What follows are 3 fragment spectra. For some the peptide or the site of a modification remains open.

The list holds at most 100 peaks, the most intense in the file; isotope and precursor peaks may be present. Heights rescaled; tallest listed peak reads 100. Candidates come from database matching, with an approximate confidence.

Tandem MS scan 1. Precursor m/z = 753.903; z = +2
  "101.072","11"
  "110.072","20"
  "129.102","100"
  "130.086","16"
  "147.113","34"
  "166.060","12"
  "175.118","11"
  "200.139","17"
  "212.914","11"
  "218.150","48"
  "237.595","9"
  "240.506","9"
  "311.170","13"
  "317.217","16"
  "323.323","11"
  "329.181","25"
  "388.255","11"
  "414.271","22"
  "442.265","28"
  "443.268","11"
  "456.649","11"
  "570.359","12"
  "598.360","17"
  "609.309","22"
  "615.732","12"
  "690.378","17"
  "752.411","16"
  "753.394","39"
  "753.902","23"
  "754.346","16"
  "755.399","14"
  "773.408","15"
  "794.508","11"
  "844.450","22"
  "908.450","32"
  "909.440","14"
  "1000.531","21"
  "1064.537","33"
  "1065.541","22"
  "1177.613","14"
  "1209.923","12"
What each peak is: 147.11 = y1; 218.15 = y2; 317.22 = y3; 388.26 = y4; 690.38 = y8; 908.45 = y10; 200.14 = b2; 598.36 = b6; 129.10 = y1-H2O; 130.09 = y1-NH3; 844.45 = y10-CH4SO; 570.36 = a6; 329.18 = internal GTAV
Interpretation: KADIGIAM[Oxidation]GSGTAVAK isolated at M+1
Confidence: very likely, 90%
Precursor neutral mass: 1505.791 Da (M+1 peak)

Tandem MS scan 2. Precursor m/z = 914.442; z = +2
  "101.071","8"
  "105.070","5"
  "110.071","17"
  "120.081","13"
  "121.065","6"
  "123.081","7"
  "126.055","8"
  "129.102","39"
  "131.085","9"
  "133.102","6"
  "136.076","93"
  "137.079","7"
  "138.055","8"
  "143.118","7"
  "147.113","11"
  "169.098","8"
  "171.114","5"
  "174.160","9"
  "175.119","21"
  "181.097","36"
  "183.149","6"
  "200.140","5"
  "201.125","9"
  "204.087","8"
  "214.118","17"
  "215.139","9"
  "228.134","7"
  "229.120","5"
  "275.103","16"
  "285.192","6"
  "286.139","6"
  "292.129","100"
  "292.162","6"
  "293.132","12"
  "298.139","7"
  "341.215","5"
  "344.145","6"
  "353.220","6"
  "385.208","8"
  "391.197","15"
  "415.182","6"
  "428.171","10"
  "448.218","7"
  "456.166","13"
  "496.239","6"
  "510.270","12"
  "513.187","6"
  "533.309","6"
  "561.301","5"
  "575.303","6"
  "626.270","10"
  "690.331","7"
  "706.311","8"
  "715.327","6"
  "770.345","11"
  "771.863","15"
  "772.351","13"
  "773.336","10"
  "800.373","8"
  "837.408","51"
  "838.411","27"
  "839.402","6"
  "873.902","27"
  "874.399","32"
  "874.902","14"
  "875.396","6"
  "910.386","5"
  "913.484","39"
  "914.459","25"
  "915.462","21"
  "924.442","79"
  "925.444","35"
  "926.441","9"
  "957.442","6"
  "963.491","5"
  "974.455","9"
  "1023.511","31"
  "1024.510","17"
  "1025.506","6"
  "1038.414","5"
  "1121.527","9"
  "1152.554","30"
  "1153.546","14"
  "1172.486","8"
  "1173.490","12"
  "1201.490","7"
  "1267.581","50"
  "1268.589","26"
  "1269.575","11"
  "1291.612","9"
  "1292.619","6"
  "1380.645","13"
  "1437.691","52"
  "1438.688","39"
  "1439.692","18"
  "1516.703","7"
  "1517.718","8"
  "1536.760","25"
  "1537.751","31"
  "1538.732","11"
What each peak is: no assignments
Interpretation: unassigned
Precursor neutral mass: 1826.869 Da

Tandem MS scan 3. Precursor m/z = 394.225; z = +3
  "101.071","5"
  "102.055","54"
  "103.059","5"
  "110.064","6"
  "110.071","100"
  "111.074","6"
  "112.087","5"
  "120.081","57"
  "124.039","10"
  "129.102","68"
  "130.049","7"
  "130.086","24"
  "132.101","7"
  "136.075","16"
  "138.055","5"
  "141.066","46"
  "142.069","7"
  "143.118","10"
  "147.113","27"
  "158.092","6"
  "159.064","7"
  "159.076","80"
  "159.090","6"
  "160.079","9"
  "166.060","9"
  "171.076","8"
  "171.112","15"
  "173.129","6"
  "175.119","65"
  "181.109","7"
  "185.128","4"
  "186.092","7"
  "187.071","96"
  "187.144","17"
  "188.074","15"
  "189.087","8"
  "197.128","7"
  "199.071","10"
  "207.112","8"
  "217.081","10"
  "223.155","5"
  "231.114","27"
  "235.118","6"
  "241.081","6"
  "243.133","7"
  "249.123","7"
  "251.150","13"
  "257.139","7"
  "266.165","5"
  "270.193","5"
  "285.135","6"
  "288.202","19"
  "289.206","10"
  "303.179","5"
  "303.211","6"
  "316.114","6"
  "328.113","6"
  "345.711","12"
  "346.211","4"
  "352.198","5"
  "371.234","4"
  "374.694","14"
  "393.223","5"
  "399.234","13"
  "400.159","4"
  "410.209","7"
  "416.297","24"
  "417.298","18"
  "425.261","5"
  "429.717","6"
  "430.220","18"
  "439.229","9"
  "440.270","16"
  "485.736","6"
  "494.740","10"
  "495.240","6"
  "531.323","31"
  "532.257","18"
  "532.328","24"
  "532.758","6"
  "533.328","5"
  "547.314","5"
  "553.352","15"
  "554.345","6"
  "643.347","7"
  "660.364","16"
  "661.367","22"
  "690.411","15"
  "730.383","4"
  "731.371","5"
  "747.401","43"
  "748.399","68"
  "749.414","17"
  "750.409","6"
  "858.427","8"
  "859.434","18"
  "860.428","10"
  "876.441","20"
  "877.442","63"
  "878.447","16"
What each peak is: no assignments
Interpretation: no confident match
Precursor neutral mass: 1179.653 Da

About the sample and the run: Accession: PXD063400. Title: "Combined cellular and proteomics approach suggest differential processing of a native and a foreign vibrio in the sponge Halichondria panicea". The proteins were cleaved with trypsin. Spectra were recorded on Q Exactive Plus using HCD fragmentation.